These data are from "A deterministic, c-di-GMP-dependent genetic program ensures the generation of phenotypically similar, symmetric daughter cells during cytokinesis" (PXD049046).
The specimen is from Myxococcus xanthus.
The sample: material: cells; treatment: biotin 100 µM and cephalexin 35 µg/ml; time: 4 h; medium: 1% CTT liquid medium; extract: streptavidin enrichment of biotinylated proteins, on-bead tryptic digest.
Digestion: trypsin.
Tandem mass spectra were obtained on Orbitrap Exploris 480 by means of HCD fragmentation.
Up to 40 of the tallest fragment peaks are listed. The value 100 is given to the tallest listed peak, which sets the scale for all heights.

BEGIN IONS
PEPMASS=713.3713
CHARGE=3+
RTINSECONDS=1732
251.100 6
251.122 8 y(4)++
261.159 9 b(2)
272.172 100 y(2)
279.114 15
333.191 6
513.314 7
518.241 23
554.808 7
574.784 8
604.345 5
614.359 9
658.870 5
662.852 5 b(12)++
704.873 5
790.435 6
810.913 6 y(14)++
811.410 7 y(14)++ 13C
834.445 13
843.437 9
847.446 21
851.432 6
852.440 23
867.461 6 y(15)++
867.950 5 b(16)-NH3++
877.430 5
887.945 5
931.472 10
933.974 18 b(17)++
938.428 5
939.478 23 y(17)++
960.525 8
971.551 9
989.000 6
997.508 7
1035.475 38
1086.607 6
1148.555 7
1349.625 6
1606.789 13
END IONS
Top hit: LFGSIDAVDRLHLAENDPR, 90%
Modified residues: none
Molecular formula: C93H148N28O30
Precursor error: +0.2 ppm
Intensity explained: 39%
Cleavages seen: 6 of 18
Taxon: Myxococcus xanthus
Probable second peptide in the scan: GTGVISAEDAIEYGYTGPALR, charge 3, m/z 714.02; its peaks: 513.314 [y(5)]; 614.359 [y(6)]; 834.445 [y(8)]; 997.508 [y(9)]